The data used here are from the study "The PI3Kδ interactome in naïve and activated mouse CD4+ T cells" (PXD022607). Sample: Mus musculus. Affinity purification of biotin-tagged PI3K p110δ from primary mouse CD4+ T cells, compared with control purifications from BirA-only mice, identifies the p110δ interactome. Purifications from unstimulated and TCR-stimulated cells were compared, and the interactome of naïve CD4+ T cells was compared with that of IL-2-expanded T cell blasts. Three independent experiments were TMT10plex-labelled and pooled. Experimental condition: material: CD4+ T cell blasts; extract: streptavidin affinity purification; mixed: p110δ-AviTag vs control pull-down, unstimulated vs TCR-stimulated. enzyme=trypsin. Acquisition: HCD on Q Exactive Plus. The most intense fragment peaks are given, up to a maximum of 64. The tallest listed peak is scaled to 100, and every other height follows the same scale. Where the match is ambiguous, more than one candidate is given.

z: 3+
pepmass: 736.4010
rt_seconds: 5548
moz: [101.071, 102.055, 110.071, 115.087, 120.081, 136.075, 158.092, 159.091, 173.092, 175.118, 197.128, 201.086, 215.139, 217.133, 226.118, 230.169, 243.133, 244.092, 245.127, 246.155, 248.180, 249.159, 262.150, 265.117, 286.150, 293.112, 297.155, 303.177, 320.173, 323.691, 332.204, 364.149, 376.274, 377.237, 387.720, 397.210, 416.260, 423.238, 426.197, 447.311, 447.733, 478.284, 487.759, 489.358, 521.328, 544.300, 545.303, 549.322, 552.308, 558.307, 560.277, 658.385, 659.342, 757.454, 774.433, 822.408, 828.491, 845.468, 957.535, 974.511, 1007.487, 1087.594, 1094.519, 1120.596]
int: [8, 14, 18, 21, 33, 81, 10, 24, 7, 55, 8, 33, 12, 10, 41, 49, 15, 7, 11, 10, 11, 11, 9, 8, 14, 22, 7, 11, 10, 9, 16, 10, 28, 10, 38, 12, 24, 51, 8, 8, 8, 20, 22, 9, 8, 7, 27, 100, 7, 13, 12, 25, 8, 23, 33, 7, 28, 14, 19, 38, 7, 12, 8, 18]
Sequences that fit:
  (+229.16)-FTAPQAELYEAVLEIQR [almost certain]
Mods: a TMT 6/10/11-plex tag on the N-terminus | Molecular formula: C98[13C]4H160N23[15N]O30 | Calculated monoisotopic mass: 2206.1837 Da | Bond coverage: 15 of 16 | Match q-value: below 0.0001 | Species: Mus musculus
Interpreted peaks: immonium Q 101.071; immonium E 102.055; immonium F 120.081; immonium Y 136.075; y1-NH3 158.092; int. TA 173.092; y1 175.118; int. AE 201.086; int. EL-CO 215.139; int. PQ 226.118; tag ion 230.169; int. EL 243.133; int. YE-CO 265.117; y2-NH3 286.150; int. YE 293.112; int. APQ 297.155; y2 303.177; int. YEA 364.149; b1 377.237; y3 416.260; int. PQAE 426.197; b2 478.284; a3 521.328; y4 545.303; b3 549.322; y5 658.385; y6 757.454; b5 774.433; y7 828.491; b6 845.468; y8 957.535; b7 974.511; b8 1087.594; y9 1120.596